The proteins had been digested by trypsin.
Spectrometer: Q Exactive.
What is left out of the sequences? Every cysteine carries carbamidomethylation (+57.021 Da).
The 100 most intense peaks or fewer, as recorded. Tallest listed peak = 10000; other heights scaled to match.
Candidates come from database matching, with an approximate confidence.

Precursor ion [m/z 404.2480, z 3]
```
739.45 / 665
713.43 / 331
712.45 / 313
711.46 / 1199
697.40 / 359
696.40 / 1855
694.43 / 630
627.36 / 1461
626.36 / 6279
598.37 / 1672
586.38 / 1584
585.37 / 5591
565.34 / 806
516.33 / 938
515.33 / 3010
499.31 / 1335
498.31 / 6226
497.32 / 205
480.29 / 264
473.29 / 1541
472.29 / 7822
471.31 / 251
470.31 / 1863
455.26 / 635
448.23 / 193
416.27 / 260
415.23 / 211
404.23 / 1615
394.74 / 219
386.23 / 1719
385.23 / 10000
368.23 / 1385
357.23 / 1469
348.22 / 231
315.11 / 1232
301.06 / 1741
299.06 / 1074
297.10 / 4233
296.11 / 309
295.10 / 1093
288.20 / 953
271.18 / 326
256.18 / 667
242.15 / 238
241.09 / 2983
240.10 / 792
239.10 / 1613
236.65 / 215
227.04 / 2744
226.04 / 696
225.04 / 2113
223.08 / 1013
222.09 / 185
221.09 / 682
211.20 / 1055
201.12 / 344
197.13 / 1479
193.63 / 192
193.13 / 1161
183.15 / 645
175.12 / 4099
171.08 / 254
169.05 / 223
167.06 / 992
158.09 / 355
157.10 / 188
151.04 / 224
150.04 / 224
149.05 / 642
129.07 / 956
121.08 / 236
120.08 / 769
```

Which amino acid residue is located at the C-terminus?
R (arginine).

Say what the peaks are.
y1 +R	175.12
y2 +L	288.20
y3^2 +P	193.13
y4 +S	472.29
y4^2	236.65
y5 +I	585.37
y6 +Q	713.43
b2 +RV	256.18
b4 +EI	498.31
b5 +Q	626.36
b6 +I	739.45
y1-NH3	158.09
y2-NH3	271.18
y3-NH3	368.23
y4-NH3	455.26
y6-NH3	696.40
y6-H2O^2	348.22
b2-NH3^2	120.08
b4-H2O	480.29
a4	470.31
a5	598.37
a6	711.46
internal IS	201.12
internal IQ	242.15
y3^2 isotope	193.63
a4 isotope	471.31
y4 isotope	473.29
b4 isotope	499.31
y5 isotope	586.38
b5 isotope	627.36
y6-NH3 isotope	697.40
a6 isotope	712.45

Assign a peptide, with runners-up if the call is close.
RVEIQISPLR
Assignment confidence: 99%

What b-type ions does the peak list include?
b2, b4, b5 and b6.

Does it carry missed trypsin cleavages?
1 altogether: after R1.

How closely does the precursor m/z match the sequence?
Error +2.3 ppm vs. calculated m/z 404.2471.